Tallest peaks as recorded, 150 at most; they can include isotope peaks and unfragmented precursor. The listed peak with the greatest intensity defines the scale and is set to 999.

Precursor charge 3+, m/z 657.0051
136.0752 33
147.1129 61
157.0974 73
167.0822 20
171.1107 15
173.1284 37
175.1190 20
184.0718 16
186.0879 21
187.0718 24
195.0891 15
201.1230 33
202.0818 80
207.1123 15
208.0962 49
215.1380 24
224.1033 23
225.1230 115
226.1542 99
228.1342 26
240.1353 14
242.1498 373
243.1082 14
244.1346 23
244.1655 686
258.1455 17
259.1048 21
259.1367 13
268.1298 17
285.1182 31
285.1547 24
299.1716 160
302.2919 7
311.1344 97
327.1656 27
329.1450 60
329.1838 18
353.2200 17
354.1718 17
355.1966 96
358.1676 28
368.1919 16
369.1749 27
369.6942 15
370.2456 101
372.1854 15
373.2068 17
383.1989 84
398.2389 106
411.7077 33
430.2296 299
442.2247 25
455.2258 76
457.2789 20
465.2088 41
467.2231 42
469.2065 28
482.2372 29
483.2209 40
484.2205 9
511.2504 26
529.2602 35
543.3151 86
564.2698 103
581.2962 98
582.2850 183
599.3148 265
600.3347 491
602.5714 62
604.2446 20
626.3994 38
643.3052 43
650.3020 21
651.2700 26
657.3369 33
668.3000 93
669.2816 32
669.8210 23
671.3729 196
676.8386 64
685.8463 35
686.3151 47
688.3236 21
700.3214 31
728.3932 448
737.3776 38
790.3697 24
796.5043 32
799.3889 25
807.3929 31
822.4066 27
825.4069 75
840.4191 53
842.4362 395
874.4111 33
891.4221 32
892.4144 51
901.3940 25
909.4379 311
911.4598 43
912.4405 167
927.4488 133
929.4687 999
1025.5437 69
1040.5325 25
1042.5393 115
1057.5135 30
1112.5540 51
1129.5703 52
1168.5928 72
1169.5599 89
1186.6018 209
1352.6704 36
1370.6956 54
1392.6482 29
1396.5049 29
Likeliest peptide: LQGVSNPSGSLSNGAGLGEPK
Chance of being right: 99%
Mods: none | Error: +1.1 ppm | Bonds covered: 17 of 20 | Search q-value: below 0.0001 | Measured neutral mass: 1967.993 Da
Assigned peaks: y(1) (147.1129), internal GV (157.0974), internal GL (171.1107), internal SL-CO (173.1284), internal SN-H2O (184.0718), internal QG (186.0879), internal GE (187.0718), internal SL (201.1230), internal SN (202.0818), b(2)-NH3 (225.1230), y(2)-H2O (226.1542), internal GLG (228.1342), internal GSL-H2O (240.1353), b(2) (242.1498), internal NGA (243.1082), y(2) (244.1655), internal GSL (258.1455), internal SNG (259.1048), internal QGV (285.1547), b(3) (299.1716), internal PSGS (329.1450), y(3)-H2O (355.1966), a(4) (370.2456), internal QGVS (372.1854), y(3) (373.2068), b(4) (398.2389), y(4) (430.2296), internal PSGSLS (529.2602), y(5) (543.3151), b(6)-NH3 (582.2850), b(6) (599.3148), y(6) (600.3347), y(7) (671.3729), y(15)-H2O^2+ (676.8386), y(15)^2+ (685.8463), y(8) (728.3932), b(9)-H2O (822.4066), y(9)-NH3 (825.4069), b(9) (840.4191), y(9) (842.4362), b(10)-H2O (909.4379), y(10)-H2O (911.4598), y(10)-NH3 (912.4405), b(10) (927.4488), y(10) (929.4687), b(11) (1040.5325), y(12)-NH3 (1112.5540), y(13)-H2O (1168.5928), y(13) (1186.6018), y(15)-H2O (1352.6704), y(15) (1370.6956)

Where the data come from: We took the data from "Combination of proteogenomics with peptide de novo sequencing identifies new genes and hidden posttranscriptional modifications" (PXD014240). Sample from Sordaria macrospora. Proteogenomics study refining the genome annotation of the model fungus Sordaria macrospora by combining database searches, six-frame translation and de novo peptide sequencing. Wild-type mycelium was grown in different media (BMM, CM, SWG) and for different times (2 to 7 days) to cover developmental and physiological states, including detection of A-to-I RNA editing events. Recorded for this sample: strain: R19027 (wild type); genotype: wild type; genome: PRJNA391581; material: mycelium; time: 7 days; medium: BMM liquid medium; method: trypsin digestion, pH 8. The proteins were cleaved with trypsin.